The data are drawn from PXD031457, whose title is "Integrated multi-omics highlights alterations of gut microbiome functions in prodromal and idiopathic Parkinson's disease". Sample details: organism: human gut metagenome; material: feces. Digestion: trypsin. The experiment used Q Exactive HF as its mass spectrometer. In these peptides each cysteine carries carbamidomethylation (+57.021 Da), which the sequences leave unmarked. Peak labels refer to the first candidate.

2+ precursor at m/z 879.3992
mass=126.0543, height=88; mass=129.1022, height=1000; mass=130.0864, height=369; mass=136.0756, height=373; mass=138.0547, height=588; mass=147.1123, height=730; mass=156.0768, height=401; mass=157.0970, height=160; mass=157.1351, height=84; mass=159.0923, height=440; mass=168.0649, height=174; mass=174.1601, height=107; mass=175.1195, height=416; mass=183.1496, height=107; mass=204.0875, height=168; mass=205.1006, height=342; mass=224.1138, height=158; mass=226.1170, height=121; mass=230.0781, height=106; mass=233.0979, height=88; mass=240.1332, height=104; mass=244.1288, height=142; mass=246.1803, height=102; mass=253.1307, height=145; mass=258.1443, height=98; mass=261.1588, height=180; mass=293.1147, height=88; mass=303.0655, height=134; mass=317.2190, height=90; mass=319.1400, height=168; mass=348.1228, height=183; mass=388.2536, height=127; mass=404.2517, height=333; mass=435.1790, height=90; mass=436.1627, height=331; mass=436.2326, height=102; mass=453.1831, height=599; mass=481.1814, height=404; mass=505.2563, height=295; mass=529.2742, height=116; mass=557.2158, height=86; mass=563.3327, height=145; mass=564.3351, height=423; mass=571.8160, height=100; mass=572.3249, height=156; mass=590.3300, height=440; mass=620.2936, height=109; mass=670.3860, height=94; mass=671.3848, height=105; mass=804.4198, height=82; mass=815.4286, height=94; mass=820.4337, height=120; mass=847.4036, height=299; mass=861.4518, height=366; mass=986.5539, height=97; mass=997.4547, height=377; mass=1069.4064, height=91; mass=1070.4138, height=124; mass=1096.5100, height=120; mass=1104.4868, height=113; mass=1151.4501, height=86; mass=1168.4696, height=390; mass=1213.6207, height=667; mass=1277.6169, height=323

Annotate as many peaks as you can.
147.11 (y_1), 246.18 (y_2), 404.25 (y_4), 590.33 (y_5), 1277.62 (y_11), 230.08 (b_2), 481.18 (b_4), 1069.41 (b_9), 1168.47 (b_10), 129.10 (y_1-H2O), 130.09 (y_1-NH3), 572.32 (y_5-H2O), 671.38 (y_6-H2O), 1213.62 (y_11-CH4SO), 1151.45 (b_10-NH3), 453.18 (a_4), 847.40 (parent-CH4SO^2), 240.13 (int GTV-H2O), 258.14 (int GTV), 159.09 (Imm-W)

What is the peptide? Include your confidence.
NDNHPM(+15.99)SEQVWGTVK (0.99)